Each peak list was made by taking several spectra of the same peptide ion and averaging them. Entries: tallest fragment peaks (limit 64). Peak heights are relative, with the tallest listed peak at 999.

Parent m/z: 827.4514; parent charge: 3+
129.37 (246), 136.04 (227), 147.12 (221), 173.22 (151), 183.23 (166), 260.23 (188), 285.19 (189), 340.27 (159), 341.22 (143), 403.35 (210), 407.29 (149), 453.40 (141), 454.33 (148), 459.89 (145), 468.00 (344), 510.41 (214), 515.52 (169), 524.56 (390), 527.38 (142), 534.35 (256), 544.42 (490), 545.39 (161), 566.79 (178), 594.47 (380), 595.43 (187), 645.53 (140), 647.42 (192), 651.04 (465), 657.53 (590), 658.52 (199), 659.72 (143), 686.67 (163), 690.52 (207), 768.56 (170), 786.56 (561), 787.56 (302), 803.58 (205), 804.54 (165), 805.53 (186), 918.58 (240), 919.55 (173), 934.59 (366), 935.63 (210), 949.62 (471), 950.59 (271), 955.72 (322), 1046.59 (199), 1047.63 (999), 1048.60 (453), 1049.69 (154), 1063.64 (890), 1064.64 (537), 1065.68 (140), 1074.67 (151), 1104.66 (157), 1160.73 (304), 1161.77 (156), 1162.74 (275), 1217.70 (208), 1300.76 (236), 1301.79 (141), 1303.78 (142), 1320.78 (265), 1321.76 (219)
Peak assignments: 147.12 (y1 +K), 260.23 (y2 +I), 544.42 (y5 +GNL), 657.53 (y6 +I), 786.56 (y7 +E), 949.62 (y8 +Y), 1063.64 (y9 +N), 1162.74 (y10 +V), 1320.78 (y12 +GT), 534.35 (b5), 647.42 (b6 +L), 803.58 (b8 +GV), 918.58 (b9 +D), 459.89 (b9++), 1047.63 (b10 +E), 524.56 (b10++), 1160.73 (b11 +I), 1217.70 (b12 +G), 527.38 (y5-NH3), 768.56 (y7-H2O), 1046.59 (y9-NH3), 1303.78 (y12-NH3), 1300.76 (b13-H2O), 651.04 (b13-H2O++), 183.23 (a2), 136.04 (Imm-Y), 545.39 (y5 M+1), 658.52 (y6 M+1), 787.56 (y7 M+1), 919.55 (b9 M+1), 950.59 (y8 M+1), 1048.60 (b10 M+1), 1064.64 (y9 M+1), 1161.77 (b11 M+1), 1301.79 (b13-H2O M+1), 1321.76 (y12 M+1)
Leading candidate: LPSVHLGVDEIGTVNYEIGNLIK 99%
Modifications: none
Order taken from the database: L1-H5, G7-V8, G19-L21

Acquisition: Sample: Zea mays. Fragmentation was carried out by HCD. Fragment m/z values are accurate only to about 0.5.